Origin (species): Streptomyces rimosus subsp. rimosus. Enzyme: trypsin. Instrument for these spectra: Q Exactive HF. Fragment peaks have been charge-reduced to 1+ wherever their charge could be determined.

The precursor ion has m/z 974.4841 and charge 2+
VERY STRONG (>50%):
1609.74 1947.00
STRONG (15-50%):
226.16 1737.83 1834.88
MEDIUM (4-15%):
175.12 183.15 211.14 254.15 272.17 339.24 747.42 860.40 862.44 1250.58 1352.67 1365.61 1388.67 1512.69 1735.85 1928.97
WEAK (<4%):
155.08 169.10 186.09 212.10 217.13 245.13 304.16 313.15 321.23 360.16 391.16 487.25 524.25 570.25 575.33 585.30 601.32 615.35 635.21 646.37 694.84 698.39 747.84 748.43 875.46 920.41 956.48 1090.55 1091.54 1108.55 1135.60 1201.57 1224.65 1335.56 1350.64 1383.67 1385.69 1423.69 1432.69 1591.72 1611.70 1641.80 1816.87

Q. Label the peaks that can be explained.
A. y2 272.17 | y5 575.33 | y6 646.37 | y7 747.42 | y8 862.44 | y10 1090.55 | y11 1250.58 | y12 1365.61 | y13 1512.69 | y14 1609.74 | y15 1737.83 | y16 1834.88 | b2 211.14 | b3 339.24 | b6 698.39 | b10 1201.57 | y13-H2O^2 747.84 | y14-H2O 1591.72 | y16-H2O 1816.87 | b3-H2O 321.23 | a2 183.15 | int. PF-CO 217.13 | int. PK 226.16 | int. PF 245.13 | int. PFD 360.16 | int. PKPFD 585.30 | int. PFDC[Carbamidomethyl]D 635.21

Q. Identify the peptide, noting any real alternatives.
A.
* IPKPFDC[Carbamidomethyl]DLDTAGFVRP - 0.99

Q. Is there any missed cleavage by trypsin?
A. No missed cleavages.

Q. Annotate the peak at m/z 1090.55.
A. The peak at m/z 1090.55 is y10: the last 10 residues (DLDTAGFVRP), charge 1+.

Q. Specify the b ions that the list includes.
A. b2, b3, b6 and b10.